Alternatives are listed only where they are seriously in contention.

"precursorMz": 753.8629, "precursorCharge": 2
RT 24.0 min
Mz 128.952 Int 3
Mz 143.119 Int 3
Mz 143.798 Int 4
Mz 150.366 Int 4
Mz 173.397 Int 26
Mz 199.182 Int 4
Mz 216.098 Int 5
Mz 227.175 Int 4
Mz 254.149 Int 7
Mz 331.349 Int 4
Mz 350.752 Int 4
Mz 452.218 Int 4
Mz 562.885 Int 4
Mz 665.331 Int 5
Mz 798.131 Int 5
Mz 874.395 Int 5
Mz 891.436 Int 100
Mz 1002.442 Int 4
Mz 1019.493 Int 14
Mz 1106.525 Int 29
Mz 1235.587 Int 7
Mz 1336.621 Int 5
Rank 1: GLTESQPENNVYR (secure, 99%)
Modifications: none
Chemical formula: C63H99N19O24
Calculated monoisotopic mass: 1505.7110 Da
Mass error: +0.1 ppm
Bond coverage: 5 of 12
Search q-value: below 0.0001
Protein: Methylmalonyl-CoA mutase (scpA2, A0A0D8FXC8)
Termini: one end was not made by the enzyme
Stretches of unproven order: G1-L2, T3-E4, P7-E8, N9-R13
Labelled peaks: {"143.119": "a_2", "216.098": "internal SQ", "254.149": "b_3-H2O", "665.331": "y_5", "891.436": "y_7", "1019.493": "y_8", "1106.525": "y_9", "1336.621": "y_11"}

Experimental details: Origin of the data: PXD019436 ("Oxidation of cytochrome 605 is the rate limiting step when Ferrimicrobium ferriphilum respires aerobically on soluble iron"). In terms of species, the sample is from Ferrimicrobium acidiphilum DSM 19497. The sample: run type: fraction series; strain: DSM 19497; material: cells; fraction: basic reverse phase fraction 04. Digestion of the proteins employed trypsin. Fragmentation by HCD; spectra measured on Orbitrap Fusion.